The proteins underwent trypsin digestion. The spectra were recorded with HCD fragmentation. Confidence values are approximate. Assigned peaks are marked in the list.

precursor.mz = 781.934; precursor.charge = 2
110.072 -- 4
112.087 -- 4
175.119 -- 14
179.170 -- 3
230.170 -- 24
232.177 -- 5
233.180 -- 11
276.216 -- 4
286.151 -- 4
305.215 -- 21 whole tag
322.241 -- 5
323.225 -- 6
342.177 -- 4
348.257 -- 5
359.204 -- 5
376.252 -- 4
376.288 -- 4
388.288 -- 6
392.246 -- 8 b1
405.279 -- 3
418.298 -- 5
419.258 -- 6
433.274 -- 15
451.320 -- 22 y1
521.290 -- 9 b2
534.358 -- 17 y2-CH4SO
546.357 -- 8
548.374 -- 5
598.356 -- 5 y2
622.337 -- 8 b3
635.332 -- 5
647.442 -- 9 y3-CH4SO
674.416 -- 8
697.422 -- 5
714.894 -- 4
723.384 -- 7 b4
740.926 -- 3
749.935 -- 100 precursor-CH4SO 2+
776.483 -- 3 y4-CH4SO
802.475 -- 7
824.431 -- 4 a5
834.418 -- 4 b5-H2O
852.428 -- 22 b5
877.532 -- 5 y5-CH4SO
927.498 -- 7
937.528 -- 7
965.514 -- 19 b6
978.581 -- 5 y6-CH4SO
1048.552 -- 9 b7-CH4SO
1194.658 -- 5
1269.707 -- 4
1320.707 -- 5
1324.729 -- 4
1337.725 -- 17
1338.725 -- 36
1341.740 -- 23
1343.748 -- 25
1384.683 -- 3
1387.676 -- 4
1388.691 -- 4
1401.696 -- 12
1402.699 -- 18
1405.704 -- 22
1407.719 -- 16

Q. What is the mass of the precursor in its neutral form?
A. (m/z − 1.00728) × 2 = 1561.853 Da.

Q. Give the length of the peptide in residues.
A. It has 8 residues.

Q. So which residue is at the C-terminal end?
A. That is lysine (K).

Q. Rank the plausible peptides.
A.
- (tmtpro)-SETTELM(ox)K(tmtpro) (confident)

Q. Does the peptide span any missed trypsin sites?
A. There are none.

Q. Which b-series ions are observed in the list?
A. b1, b2, b3, b4, b5 and b6.

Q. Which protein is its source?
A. Pleckstrin homology-like domain family B member 2 (PHLDB2, Q86SQ0, Homo sapiens), residues 635 to 642.